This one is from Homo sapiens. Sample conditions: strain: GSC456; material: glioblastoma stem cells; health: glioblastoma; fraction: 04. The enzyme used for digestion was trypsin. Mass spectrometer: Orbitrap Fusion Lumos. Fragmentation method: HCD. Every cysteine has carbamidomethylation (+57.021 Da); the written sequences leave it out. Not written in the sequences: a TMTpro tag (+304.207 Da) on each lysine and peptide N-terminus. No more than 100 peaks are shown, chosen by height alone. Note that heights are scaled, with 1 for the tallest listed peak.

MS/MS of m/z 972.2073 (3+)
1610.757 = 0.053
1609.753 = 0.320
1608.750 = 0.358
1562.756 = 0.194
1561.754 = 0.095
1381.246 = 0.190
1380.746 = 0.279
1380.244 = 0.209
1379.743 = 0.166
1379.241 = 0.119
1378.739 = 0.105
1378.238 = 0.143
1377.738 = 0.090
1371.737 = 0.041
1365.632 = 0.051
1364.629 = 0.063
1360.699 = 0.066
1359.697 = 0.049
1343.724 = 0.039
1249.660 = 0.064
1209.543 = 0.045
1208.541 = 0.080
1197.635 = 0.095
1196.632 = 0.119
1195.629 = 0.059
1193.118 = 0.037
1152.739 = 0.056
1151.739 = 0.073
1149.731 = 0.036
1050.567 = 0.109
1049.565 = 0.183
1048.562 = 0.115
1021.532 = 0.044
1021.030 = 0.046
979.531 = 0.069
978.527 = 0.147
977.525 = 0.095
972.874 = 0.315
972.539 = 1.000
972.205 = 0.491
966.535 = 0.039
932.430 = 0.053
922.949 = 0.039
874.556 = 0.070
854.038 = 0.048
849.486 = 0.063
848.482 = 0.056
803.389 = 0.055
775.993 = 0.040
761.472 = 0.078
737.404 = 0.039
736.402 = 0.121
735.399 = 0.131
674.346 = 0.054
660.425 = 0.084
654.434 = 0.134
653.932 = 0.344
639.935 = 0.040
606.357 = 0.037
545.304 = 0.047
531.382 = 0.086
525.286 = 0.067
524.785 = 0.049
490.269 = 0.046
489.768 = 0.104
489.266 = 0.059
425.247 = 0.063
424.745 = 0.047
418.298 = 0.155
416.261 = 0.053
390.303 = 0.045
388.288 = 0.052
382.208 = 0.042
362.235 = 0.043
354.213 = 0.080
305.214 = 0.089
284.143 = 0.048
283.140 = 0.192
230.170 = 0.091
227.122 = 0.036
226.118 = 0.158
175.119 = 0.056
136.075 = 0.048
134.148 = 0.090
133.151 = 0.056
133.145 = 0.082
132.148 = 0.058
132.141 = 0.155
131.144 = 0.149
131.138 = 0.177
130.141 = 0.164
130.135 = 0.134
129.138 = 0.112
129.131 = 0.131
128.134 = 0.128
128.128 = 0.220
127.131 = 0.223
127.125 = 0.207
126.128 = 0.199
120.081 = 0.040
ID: LIETLKPFGVFEEEEELQR (99%)
Mods: only the fixed ones
Chemical formula: C121[13C]14H214N26[15N]4O40
Monoisotopic mass: 2913.5985 Da
Precursor error: +0.5 ppm
Intensity explained: 58%
Bonds covered: 14 of 18
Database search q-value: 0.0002
Protein: Poly(A) polymerase alpha (PAPOLA, P51003)
Location: 42-60
Taxon: Homo sapiens
Neutral mass: 2913.600 Da
Residues the ladder does not order: P7-F8, G9-V10, F11-E12, L17-Q18
Interpreted peaks: 175.119 is y1 +R | 416.261 is y3 +LQ | 545.304 is y4 +E | 674.346 is y5 +E | 803.389 is y6 +E | 932.430 is y7 +E | 1208.541 is y9 +FE | 1364.629 is y11 +GV | 1608.750 is y13 +PF | 1021.030 is y14^2 +K | 418.298 is b1 +L | 531.382 is b2 +I | 660.425 is b3 +E | 761.472 is b4 +T | 874.556 is b5 +L | 653.932 is b6^2 +K | 775.993 is b8^2 +PF | 854.038 is b10^2 +GV | 390.303 is a1 | 972.205 is prec^3 | 120.081 is Imm-F | 305.214 is cleaved tag | 126.128 is tag reporter | 127.125 is tag reporter | 127.131 is tag reporter | 128.128 is tag reporter | 128.134 is tag reporter | 129.131 is tag reporter | 129.138 is tag reporter | 130.135 is tag reporter | 130.141 is tag reporter | 131.138 is tag reporter | 131.144 is tag reporter | 132.141 is tag reporter | 132.148 is tag reporter | 133.145 is tag reporter | 133.151 is tag reporter | 134.148 is tag reporter | 654.434 is b6^2 isotope | 972.539 is prec^3 isotope | 972.874 is prec^3 2nd isotope | 1021.532 is y14^2 isotope | 1209.543 is y9 isotope | 1365.632 is y11 isotope | 1609.753 is y13 isotope | 1610.757 is y13 2nd isotope